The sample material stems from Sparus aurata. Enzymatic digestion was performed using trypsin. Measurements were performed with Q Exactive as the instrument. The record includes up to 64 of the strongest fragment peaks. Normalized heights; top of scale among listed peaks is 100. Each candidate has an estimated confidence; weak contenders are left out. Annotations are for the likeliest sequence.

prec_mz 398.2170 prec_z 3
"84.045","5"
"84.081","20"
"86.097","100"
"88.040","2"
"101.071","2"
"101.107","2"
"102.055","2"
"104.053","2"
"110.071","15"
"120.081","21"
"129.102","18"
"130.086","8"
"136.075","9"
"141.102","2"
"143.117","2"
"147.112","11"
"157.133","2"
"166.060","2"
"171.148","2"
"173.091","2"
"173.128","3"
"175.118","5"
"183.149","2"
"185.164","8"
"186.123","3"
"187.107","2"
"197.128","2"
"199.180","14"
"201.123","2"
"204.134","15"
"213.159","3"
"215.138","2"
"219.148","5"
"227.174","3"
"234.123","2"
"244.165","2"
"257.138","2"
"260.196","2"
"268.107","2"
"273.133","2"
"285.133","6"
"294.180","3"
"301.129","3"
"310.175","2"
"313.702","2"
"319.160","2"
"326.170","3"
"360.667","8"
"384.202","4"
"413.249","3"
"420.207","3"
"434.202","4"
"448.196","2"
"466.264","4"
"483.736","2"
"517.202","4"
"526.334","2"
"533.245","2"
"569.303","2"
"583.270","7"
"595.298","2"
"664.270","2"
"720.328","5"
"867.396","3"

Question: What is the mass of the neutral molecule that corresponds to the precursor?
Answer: With 1.00728 as the proton mass, (m/z − 1.00728) × 3 = 1191.629 Da.

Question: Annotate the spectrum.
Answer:
147.112 y(1)
204.134 y(2)
319.160 y(3)
420.207 y(4)
583.270 y(5)
720.328 y(6)
360.667 y(6)^2
867.396 y(7)
434.202 y(7)^2
483.736 y(8)^2
227.174 b(2)
129.102 y(1)-H2O
130.086 y(1)-NH3
186.123 y(2)-H2O
187.107 y(2)-NH3
199.180 a(2)
185.164 internal IV-CO
213.159 internal IV
257.138 internal FH-CO
273.133 internal HY-CO
285.133 internal FH
301.129 internal HY
384.202 internal VFH
448.196 internal FHY
517.202 internal HYTD
84.081 imm. K-NH3
86.097 imm. L/I
88.040 imm. D
101.107 imm. K
110.071 imm. H
120.081 imm. F
136.075 imm. Y

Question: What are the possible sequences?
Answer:
- IIVFHYTDGK [secure]

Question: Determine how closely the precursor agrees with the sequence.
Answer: Expected m/z 398.2169; deviation +0.3 ppm.

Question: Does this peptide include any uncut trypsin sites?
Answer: None.